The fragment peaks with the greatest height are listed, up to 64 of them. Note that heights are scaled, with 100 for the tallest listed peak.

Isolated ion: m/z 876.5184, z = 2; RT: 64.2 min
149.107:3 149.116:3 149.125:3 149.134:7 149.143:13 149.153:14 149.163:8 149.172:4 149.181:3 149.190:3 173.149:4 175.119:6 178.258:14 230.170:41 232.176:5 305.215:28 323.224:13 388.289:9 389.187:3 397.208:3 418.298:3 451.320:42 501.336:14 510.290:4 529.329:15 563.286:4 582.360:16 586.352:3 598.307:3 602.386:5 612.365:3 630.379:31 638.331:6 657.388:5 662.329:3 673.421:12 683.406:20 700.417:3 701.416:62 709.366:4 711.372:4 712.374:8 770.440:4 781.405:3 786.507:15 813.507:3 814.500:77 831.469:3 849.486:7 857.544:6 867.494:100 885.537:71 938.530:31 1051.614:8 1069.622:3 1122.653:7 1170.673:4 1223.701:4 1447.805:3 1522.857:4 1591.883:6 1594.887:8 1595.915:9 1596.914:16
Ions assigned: 451.320 -> y1 +K[TMTpro], 582.360 -> y2 +M, 683.406 -> y3 +T, 770.440 -> y4 +S, 867.494 -> y5 +P, 938.530 -> y6 +A, 1051.614 -> y7 +L, 1122.653 -> y8 +A, 1223.701 -> y9 +T, 529.329 -> b2 +[TMTpro]-E[Dehydrated]I, 630.379 -> b3 +T, 701.416 -> b4 +A, 814.500 -> b5 +L, 885.537 -> b6 +A, 1069.622 -> b8 +PS, 1170.673 -> b9 +T, 849.486 -> y5-H2O, 501.336 -> a2, 602.386 -> a3, 673.421 -> a4, 786.507 -> a5, 857.544 -> a6, 305.215 -> cleaved tag
Likeliest peptide: [TMTpro]-E[Dehydrated]ITALAPSTMK[TMTpro] (fairly confident)
Mods: a TMTpro tag on the N-terminus, dehydration on E1 and a TMTpro tag on K11
Chemical formula: C66[13C]14H136N14[15N]4O22S
Calculated monoisotopic mass: 1751.0148 Da
Precursor error: +4.2 ppm
Stretches of unproven order: E1-I2

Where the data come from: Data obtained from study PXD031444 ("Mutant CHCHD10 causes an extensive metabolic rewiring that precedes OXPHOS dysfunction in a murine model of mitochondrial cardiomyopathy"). Organism(s): Mus musculus. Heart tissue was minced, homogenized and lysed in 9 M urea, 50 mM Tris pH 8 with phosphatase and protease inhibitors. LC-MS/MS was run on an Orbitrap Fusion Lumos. Sample details: material: heart. Protease used: trypsin. Acquired on Orbitrap Fusion Lumos with HCD.